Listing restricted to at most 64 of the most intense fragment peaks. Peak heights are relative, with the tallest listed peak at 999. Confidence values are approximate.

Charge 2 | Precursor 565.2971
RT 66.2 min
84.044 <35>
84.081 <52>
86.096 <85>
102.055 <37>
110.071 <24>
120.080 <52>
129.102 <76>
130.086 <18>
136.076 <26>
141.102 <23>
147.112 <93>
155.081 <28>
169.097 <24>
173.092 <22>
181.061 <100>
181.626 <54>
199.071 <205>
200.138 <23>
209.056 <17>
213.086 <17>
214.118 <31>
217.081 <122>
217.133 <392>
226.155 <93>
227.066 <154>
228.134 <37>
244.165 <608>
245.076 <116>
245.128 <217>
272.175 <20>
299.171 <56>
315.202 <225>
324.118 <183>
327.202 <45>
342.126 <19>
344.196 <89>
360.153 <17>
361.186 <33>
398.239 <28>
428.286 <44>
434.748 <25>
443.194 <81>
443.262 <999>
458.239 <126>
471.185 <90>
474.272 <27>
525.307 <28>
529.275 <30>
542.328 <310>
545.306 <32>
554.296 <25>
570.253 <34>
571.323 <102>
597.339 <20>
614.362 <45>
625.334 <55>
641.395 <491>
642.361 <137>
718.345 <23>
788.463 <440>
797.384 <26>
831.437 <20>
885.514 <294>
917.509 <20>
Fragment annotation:
84.04  imm. E-H2O
84.08  imm. K-NH3
86.10  imm. L/I
102.06  a1
120.08  imm. F
129.10  y1-H2O
130.09  y1-NH3
141.10  int(AP-CO)
147.11  y1
169.10  int(AP)
200.14  int(NI-CO)
213.09  int(DP)
214.12  int(VN)
217.08  a2
217.13  int(PF-CO)
226.16  y2-H2O
227.07  b2-H2O
228.13  int(NI)
244.17  y2
245.08  b2
245.13  int(PF)
299.17  int(NIA)
315.20  y3
324.12  b3-H2O
327.20  int(VNI)
342.13  b3
344.20  int(PFV)
360.15  int(DPF)
361.19  int(FVN)
398.24  int(VNIA)
428.29  y4
434.75  y8-NH3 2+
443.26  y8 2+
458.24  int(PFVN)
471.19  b4-H2O
474.27  int(FVNI)
525.31  y5-NH3
542.33  y5
570.25  b5-H2O
571.32  int(PFVNI)
641.40  y6
642.36  int(PFVNIA)
788.46  y7
797.38  b7-H2O
885.51  y8
Best candidate: EDPFVNIAPK
Assignment confidence: 0.99
Modifications: none | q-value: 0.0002 | Protein: Coiled-coil domain-containing protein 12 (At3g05070, A0A384KZN9) | Protein positions: 87-96 | Taxon: Arabidopsis thaliana

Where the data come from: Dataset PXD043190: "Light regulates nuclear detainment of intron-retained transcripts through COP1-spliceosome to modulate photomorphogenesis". The sample analysed here came from Arabidopsis thaliana. Digestion: trypsin. Peptides were fragmented with HCD and the spectra were recorded on Orbitrap Fusion.